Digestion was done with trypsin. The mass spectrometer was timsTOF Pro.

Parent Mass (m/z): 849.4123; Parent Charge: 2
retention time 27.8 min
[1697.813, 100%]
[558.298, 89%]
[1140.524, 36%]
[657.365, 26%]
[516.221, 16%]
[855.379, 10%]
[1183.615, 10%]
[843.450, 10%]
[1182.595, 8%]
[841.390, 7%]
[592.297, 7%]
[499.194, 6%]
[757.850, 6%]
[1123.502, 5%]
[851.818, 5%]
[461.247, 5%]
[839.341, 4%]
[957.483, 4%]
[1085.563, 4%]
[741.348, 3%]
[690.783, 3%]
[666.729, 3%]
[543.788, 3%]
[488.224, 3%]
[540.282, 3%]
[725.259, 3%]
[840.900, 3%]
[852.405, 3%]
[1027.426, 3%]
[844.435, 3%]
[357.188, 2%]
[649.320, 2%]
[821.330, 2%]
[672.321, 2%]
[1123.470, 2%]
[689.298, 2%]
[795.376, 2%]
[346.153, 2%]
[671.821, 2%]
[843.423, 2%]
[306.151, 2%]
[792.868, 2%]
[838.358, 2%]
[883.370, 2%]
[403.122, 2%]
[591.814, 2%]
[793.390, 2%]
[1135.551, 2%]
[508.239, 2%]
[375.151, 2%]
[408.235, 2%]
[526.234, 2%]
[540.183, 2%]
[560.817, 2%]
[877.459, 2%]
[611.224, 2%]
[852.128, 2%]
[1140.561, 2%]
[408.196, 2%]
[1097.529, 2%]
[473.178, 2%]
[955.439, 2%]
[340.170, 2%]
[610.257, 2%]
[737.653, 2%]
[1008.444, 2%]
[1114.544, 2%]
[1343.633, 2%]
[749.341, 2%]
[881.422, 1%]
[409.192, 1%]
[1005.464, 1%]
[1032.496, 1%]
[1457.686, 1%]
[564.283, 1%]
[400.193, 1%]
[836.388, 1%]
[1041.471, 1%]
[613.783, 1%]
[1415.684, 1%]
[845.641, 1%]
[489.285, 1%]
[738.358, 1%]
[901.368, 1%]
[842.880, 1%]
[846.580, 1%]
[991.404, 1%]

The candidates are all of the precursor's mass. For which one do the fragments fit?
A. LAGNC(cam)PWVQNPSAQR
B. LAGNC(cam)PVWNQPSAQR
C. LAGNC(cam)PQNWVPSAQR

Option C, LAGNC(cam)PQNWVPSAQR.

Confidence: 0.99
Fragment matches: y3-NH3 357.188; y4 461.247; b5-NH3 499.194; b5 516.221; y5-H2O 540.282; y5 558.298; y10^2+ 591.814; y6 657.365; y11^2+ 671.821; y11^2+ iso1 672.321; b7 741.348; y14^2+ 792.868; b8-NH3 838.358; precursor-NH3^2+ 840.900; y7 843.450; b8 855.379; y8 957.483; b9 1041.471; y9 1085.563; b10-NH3 1123.502; b10 1140.524; y10 1182.595; precursor 1697.813